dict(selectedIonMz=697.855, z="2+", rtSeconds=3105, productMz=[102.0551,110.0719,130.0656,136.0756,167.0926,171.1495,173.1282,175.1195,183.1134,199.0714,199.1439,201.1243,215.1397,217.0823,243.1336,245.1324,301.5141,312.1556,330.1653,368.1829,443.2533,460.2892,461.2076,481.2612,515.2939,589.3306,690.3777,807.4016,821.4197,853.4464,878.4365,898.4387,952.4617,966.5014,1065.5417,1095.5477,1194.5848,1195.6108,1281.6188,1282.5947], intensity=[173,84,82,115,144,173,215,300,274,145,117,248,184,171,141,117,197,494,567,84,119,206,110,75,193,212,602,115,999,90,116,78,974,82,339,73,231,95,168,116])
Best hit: ISELMMTEALTR [0.99]
Modified residues: none; Explained intensity: 78%; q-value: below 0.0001; Taxon: Streptomyces peucetius; Measured neutral mass: 1393.695 Da
Peak identities:
175.1195	y1
460.2892	y4
589.3306	y5
690.3777	y6
821.4197	y7
952.4617	y8
1065.5417	y9
1194.5848	y10
1281.6188	y11
201.1243	b2
330.1653	b3
443.2533	b4
183.1134	b2-H2O
312.1556	b3-H2O
173.1282	a2
199.0714	internal SE-H2O
215.1397	internal LT
217.0823	internal SE
243.1336	internal EL
245.1324	internal LM
461.2076	internal SELM
102.0551	imm. E

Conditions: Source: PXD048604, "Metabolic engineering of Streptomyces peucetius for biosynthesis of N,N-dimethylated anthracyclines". The sample analysed here came from Streptomyces peucetius subsp. caesius. The sample was digested using trypsin. Instrument = Q Exactive HF; fragmentation = HCD.